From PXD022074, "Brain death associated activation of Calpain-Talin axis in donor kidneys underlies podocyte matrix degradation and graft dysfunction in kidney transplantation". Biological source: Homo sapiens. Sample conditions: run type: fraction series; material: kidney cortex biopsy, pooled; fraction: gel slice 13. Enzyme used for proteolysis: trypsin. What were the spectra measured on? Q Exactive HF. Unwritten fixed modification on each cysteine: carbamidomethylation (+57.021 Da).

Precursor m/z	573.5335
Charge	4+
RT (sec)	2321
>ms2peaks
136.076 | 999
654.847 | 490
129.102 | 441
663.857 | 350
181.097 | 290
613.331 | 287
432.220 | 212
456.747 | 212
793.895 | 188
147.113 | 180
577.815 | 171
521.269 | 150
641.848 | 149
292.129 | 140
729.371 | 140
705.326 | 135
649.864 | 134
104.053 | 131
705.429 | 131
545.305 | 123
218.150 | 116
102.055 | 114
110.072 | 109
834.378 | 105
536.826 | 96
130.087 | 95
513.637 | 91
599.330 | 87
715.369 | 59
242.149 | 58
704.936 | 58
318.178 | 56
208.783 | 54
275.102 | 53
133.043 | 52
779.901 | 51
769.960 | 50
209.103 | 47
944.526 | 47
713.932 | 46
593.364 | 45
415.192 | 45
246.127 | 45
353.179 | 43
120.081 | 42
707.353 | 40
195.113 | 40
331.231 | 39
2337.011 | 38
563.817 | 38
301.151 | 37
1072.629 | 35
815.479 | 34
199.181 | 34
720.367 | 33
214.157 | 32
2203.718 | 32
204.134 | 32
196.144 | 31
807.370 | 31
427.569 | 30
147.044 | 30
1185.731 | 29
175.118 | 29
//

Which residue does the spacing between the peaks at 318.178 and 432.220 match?
Subtraction gives 114.042, which matches the residue mass of asparagine (N) (114.043).

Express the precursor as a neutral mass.
It comes to 2290.105 Da, via (m/z − 1.00728) × 4.

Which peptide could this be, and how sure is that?
IIREREDEIATMECINNGK - almost certain

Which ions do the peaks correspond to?
* 102.055 = immonium E
* 104.053 = immonium M
* 129.102 = y1-18
* 130.087 = y1-17
* 133.043 = immonium C(cam)
* 147.113 = y1
* 199.181 = a2
* 204.134 = y2
* 301.151 = y3-17
* 318.178 = y3
* 415.192 = y4-17
* 432.220 = y4
* 456.747 = b7^2
* 521.269 = b8^2
* 545.305 = y5
* 577.815 = b9^2
* 613.331 = b10^2
* 654.847 = b11-18^2
* 663.857 = b11^2
* 705.326 = y6
* 720.367 = b12-18^2
* 729.371 = b12^2
* 793.895 = b13^2
* 834.378 = y7

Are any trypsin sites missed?
2 skipped, after R3 and R5.

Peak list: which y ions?
y1, y2, y3, y4, y5, y6 and y7.

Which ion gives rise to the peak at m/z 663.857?
The ion b11^2 gives the peak at m/z 663.857; it corresponds to the first 11 residues (IIREREDEIAT), charge 2+.